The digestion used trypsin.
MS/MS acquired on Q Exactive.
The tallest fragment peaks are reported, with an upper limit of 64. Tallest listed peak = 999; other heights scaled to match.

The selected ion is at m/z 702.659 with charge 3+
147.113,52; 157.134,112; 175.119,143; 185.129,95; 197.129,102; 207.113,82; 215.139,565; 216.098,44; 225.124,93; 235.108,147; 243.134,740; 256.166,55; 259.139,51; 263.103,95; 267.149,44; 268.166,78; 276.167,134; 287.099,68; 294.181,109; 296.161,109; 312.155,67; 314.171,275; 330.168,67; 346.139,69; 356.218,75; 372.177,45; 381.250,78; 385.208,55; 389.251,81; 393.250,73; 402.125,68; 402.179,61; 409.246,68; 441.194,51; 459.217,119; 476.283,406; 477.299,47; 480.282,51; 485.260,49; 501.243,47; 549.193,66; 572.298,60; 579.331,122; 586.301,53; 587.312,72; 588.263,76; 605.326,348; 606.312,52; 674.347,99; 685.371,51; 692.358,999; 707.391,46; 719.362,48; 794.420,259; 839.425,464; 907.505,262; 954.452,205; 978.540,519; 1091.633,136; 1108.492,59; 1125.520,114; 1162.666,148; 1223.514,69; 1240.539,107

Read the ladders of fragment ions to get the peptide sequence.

The precursor has m/z 702.659 and charge 3+, which gives a neutral mass of 2104.955 Da.

With water plus a proton (19.018) as the starting point, the y ladder from the C-terminus reads:
y1 175.119: +156.101 = R
y2 276.167: +101.048 = T
y3 389.251: +113.084 = L/I
y4 476.283: +87.032 = S
y5 605.326: +129.043 = E
y6 692.358: +87.032 = S
y7 839.425: +147.067 = F
y8 954.452: +115.027 = D
y10 1125.520: +171.068 = possibly G + N
y11 1240.539: +115.019 = D
Mass difference, last y ion to MH+: 865.42 = unidentified residues

b series read N-terminus first; origin at a proton (1.007):
b2 243.134: +242.127 = possibly E + L/I, or K + N
b3 356.218: +113.084 = L/I
b4 485.260: +129.042 = E
b5 572.298: +87.038 = S
b6 719.362: +147.064 = F

b 719.362 plus y 1240.539 differs from the neutral mass plus two protons by 147.07 = F

From these steps alone: [242.127]LESFFD[171.068]DFSESLTR. Read L as L or I.

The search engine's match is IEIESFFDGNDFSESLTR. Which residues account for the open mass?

Gap 242.127 -> IE (242.127)
Gap 171.068 -> GN (171.064)
The peptide's calculated mass is 2104.959 Da.

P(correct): 99%
Peak assignments: 175.119 = y1, 207.113 = internal SF-CO, 215.139 = a2, 225.124 = b2-H2O, 235.108 = internal SF, 243.134 = b2, 259.139 = y2-NH3, 263.103 = internal FD, 276.167 = y2, 287.099 = internal DGN, 312.155 = internal IES-H2O, 330.168 = internal IES, 356.218 = b3, 372.177 = internal EIE, 389.251 = y3, 402.125 = internal DGND, 476.283 = y4, 485.260 = b4, 572.298 = b5, 587.312 = y5-H2O, 605.326 = y5, 674.347 = y6-H2O, 692.358 = y6, 719.362 = b6, 839.425 = y7, 954.452 = y8, 1108.492 = y10-NH3, 1125.520 = y10, 1223.514 = y11-NH3, 1240.539 = y11